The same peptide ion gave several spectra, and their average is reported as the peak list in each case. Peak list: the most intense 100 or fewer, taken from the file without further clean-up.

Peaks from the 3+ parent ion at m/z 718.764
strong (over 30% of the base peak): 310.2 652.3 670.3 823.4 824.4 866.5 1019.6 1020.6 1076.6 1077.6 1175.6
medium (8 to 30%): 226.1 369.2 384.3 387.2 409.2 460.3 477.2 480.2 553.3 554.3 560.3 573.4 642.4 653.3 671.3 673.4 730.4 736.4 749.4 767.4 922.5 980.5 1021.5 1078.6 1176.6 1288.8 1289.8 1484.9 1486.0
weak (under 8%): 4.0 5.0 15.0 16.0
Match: ALGIDTVPVLVGPVSYLLLSK - very strong
Mods: none
Formula: C102H172N22O28
Monoisotopic mass: 2153.2711 Da
Share of listed intensity explained: 80%
Backbone bonds with an ion: 11 of 20
Order not fixed by the main ion series: A1-V7, L18-K21
What each peak is: 369.2 (y6²⁺), 384.3 (b8²⁺), 460.3 (y4), 553.3 (b6-H2O), 573.4 (y5), 642.4 (a7), 652.3 (b7-H2O), 653.3 (b7-H2O+i), 670.3 (b7), 671.3 (b7+i), 736.4 (y6), 749.4 (b8-H2O), 767.4 (b8), 823.4 (y7), 824.4 (y7+i), 866.5 (b9), 922.5 (y8), 1019.6 (y9), 1020.6 (y9+i), 1076.6 (y10), 1077.6 (y10+i), 1175.6 (y11), 1176.6 (y11+i), 1288.8 (y12), 1289.8 (y12+i), 1484.9 (y14), 1486.0 (y14+i)

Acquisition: Taxonomy: Zea mays. Acquired with HCD fragmentation. Expect fragment mass errors of up to 0.5 m/z.